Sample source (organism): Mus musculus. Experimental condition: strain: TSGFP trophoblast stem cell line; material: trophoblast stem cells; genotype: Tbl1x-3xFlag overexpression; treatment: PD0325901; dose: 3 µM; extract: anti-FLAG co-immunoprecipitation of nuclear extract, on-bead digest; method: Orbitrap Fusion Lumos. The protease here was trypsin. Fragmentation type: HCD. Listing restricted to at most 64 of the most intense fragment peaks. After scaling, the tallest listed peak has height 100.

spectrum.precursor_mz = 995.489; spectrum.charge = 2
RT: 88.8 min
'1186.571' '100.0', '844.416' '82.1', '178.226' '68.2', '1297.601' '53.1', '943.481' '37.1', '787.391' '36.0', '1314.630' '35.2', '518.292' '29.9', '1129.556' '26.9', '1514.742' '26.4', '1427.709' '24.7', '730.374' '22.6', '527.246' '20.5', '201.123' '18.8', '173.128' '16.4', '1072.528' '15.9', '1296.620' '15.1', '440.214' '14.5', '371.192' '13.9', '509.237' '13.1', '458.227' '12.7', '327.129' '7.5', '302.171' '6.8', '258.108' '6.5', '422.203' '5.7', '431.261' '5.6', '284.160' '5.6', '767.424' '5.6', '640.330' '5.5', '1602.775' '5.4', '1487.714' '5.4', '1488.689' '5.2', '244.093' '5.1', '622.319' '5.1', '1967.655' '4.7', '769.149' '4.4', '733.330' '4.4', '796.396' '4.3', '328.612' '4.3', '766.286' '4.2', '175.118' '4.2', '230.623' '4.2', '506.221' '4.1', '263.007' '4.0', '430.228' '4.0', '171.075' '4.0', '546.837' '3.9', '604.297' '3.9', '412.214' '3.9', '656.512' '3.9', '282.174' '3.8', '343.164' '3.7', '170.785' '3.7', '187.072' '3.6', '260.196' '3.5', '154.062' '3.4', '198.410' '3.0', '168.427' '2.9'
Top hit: SLTSSSLQGGEVGGPDSGNLK (very high, 99%)
Chemical formula: C81H136N24O34 | Theoretical neutral mass: 1988.9651 Da | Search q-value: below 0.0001 | From protein: KAT8 regulatory NSL complex subunit 1 (Kansl1, Q80TG1) | Species: Mus musculus | Order not fixed by the main ion series: S1-L2, P15-D16, G18-N19, L20-K21
Annotation: y2 = 260.196, y4 = 431.261, y5 = 518.292, y7 = 730.374, y8 = 787.391, y9 = 844.416, y10 = 943.481, y11 = 1072.528, y12 = 1129.556, y13 = 1186.571, y14 = 1314.630, y15 = 1427.709, y16 = 1514.742, b2 = 201.123, b3 = 302.171, y14-H2O = 1296.620, y14-NH3 = 1297.601, b3-H2O = 284.160, b4-H2O = 371.192, b5-H2O = 458.227, a2 = 173.128, internal-GE = 187.072, internal-GGE = 244.093, internal-GGPD = 327.129, internal-GGEV = 343.164